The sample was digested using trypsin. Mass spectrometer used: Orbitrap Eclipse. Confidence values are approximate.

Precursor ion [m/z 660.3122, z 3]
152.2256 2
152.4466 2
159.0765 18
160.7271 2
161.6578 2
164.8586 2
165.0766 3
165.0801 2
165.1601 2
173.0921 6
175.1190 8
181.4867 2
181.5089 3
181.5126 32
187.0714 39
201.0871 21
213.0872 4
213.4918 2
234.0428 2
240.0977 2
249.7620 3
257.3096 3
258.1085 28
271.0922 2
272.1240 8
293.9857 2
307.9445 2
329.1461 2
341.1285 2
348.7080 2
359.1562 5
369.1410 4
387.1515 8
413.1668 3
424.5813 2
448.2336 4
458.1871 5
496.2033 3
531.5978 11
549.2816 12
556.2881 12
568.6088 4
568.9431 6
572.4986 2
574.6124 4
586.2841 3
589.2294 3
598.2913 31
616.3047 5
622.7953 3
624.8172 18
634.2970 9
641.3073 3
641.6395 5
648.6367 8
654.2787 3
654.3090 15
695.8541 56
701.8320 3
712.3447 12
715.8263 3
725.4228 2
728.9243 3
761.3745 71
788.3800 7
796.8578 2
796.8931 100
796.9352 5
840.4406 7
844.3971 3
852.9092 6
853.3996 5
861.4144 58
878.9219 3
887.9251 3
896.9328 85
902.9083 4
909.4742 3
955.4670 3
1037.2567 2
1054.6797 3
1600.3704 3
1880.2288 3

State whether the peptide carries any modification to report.
None to report.

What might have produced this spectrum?
GEAEAMAAHRDKYTAAMR
Match confidence: 0.99
Other contenders: none in contention

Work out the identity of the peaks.
a2 at 159.0765; int TA at 173.0921; y1 at 175.1190; b2 at 187.0714; int EA at 201.0871; b3-H2O at 240.0977; b3 at 258.1085; int AEA at 272.1240; a4 at 359.1562; b4-H2O at 369.1410; b4 at 387.1515; y4 at 448.2336; b5 at 458.1871; y5 at 549.2816; y9++ at 556.2881; y15+++ at 574.6124; b6 at 589.2294; y16+++ at 598.2913; y10-NH3++ at 616.3047; y10++ at 624.8172; b12++ at 634.2970; y17+++ at 641.3073; y17+++ M+1 at 641.6395; prec-H2O+++ at 654.3090; y12++ at 695.8541; y6 at 712.3447; b13++ at 715.8263; y13++ at 761.3745; y14-NH3++ at 788.3800; y14++ at 796.8931; y7 at 840.4406; y15-NH3++ at 852.9092; y15++ at 861.4144; y16-H2O++ at 887.9251; y16++ at 896.9328; b17++ at 902.9083; y8 at 955.4670